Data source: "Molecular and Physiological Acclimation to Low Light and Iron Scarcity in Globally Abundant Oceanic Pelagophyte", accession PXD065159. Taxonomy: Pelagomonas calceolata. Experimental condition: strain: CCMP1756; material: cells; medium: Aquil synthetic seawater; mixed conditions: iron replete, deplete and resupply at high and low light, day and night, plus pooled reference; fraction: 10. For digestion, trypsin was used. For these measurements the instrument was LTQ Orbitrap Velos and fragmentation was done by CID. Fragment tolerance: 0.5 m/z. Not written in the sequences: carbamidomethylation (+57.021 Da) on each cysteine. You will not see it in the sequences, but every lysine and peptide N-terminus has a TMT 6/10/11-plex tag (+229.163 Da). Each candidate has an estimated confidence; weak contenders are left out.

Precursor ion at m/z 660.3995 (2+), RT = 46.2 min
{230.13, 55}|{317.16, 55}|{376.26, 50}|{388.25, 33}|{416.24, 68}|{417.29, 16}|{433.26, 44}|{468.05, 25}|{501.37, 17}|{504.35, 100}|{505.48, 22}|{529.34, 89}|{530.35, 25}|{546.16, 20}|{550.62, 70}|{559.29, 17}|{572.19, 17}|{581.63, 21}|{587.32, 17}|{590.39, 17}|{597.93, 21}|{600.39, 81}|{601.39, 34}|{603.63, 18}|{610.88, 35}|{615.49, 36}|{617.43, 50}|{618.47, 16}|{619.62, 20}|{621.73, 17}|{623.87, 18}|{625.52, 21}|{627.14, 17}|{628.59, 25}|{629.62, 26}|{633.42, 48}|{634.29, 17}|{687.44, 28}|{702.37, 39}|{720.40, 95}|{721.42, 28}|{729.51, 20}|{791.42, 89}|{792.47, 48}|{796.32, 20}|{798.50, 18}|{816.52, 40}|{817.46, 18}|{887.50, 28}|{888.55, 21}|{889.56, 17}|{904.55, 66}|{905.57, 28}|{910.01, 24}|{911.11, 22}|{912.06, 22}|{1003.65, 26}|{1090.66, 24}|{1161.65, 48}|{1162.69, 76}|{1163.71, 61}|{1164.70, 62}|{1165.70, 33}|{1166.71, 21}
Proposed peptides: {"SVLASEAGK": 0.99}
Molecular formula: C52[13C]8H104N12[15N]2O18
Monoisotopic mass: 1318.7862 Da
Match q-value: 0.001
Order not shown by the fragments: none
Annotation: 376.26 -> y1 +K; 433.26 -> y2 +G; 504.35 -> y3 +A; 633.42 -> y4 +E; 720.40 -> y5 +S; 791.42 -> y6 +A; 904.55 -> y7 +L; 1003.65 -> y8 +V; 317.16 -> b1 +S; 416.24 -> b2 +V; 529.34 -> b3 +L; 600.39 -> b4 +A; 687.44 -> b5 +S; 816.52 -> b6 +E; 887.50 -> b7 +A; 798.50 -> b6-H2O; 388.25 -> a2; 501.37 -> a3; 417.29 -> b2+i; 505.48 -> y3+i; 530.35 -> b3+i; 601.39 -> b4+i; 634.29 -> y4+i; 721.42 -> y5+i; 792.47 -> y6+i; 817.46 -> b6+i; 905.57 -> y7+i